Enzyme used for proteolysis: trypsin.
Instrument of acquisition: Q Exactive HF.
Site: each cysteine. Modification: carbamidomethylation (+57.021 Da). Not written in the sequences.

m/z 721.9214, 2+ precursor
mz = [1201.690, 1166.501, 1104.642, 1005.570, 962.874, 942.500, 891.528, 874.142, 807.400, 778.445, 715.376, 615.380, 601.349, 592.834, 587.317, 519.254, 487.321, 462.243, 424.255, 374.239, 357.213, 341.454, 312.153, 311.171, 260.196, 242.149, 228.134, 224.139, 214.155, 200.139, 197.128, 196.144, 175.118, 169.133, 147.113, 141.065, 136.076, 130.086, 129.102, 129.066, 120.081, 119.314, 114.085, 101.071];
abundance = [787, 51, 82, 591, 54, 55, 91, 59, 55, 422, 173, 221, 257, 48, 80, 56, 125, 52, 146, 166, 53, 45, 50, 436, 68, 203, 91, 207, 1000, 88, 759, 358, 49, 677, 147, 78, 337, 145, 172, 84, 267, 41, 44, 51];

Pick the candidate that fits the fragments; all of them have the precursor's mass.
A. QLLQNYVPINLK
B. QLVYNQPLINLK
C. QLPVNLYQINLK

Option C. Matched fragment ions of the b and y series: 7 for A, 7 for B and 12 for C.

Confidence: almost certain
Peaks accounted for: {"a2": 214.155, "y10": 1201.690, "int(PV)": 197.128, "int(PV-CO)": 169.133, "y8": 1005.570, "int(PVN)": 311.171, "y6": 778.445, "Imm-Y": 136.076, "y10^2": 601.349, "y5": 615.380, "b2-H2O": 224.139, "b2": 242.149, "int(PVNLYQ)": 715.376, "y1-H2O": 129.102, "y3": 374.239, "y1": 147.113, "int(LPVN)": 424.255, "y1-NH3": 130.086, "y4": 487.321, "int(NL)": 228.134, "y7": 891.528, "int(NL-CO)": 200.139, "y9": 1104.642, "int(PVNLY)": 587.317, "y2": 260.196, "int(NLYQ)": 519.254, "y3-NH3": 357.213, "a1": 101.071, "y10-NH3^2": 592.834}